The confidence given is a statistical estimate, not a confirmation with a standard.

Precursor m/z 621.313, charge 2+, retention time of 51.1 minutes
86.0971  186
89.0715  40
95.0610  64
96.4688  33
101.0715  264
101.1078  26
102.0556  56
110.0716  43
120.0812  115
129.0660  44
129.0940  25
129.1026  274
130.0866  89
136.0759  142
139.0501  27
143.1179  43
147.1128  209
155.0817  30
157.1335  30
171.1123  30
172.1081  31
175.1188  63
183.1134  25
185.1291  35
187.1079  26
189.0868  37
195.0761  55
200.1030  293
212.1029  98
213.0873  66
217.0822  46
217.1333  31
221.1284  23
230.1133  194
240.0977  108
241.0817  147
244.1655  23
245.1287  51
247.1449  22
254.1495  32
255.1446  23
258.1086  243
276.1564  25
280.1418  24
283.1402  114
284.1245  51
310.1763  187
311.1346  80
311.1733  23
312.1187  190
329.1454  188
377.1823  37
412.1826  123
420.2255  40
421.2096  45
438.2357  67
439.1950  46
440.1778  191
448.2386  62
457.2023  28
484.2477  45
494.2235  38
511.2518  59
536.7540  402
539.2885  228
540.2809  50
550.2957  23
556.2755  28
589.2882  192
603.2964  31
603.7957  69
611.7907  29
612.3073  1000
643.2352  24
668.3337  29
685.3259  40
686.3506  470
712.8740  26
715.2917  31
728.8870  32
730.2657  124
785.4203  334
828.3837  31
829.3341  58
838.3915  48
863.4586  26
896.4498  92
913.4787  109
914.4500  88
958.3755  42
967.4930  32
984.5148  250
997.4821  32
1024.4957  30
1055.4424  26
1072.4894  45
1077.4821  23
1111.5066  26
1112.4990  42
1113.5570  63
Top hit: QEAQVFTQYK
Confidence in the match: 99%
PTMs: none | Molecular formula: C56H84N14O18 | Calculated monoisotopic mass: 1240.6088 Da | Intensity explained: 63% | Bonds covered: 8 of 9 | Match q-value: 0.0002 | Organism: Pristionchus pacificus | Measured neutral mass: 1240.611 Da | Order not fixed by the main ion series: F6-T7
Fragment matches: 101.0715 is a1, 101.1078 is imm(K), 102.0556 is imm(E), 120.0812 is imm(F), 129.1026 is y1-H2O, 130.0866 is y1-NH3, 136.0759 is imm(Y), 147.1128 is y1, 172.1081 is int AQ-CO, 200.1030 is int AQ, 230.1133 is a2, 240.0977 is b2-H2O, 241.0817 is b2-NH3, 247.1449 is int VF, 258.1086 is b2, 310.1763 is y2, 311.1346 is b3-H2O, 312.1187 is b3-NH3, 329.1454 is b3, 377.1823 is int FTQ, 420.2255 is y3-H2O, 421.2096 is y3-NH3, 438.2357 is y3, 439.1950 is b4-H2O, 440.1778 is b4-NH3, 448.2386 is y7-H2O++, 457.2023 is b4, 484.2477 is y8-NH3++, 556.2755 is b5, 612.3073 is precursor-H2O++, 685.3259 is b6-H2O, 686.3506 is y5, 785.4203 is y6, 896.4498 is y7-NH3, 913.4787 is y7, 967.4930 is y8-NH3, 984.5148 is y8, 1113.5570 is y9

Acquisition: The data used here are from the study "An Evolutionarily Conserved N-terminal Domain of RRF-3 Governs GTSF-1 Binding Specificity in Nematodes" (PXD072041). The study covers Caenorhabditis briggsae and Pristionchus pacificus. Gravid adult lysate immunoprecipitation; short SDS-PAGE run, in-gel trypsin digestion, StageTip desalting; nano-LC C18 94 min gradient on Q Exactive Plus, top 10 data-dependent acquisition, label-free quantification with MaxQuant. Sample details: material: whole animals (gravid adults); genotype: wild type; treatment: IgG control (rabbit IgG); time: adult; extract: immunoprecipitation. Digestion enzyme: trypsin. MS2 spectra: HCD, acquired on Q Exactive Plus.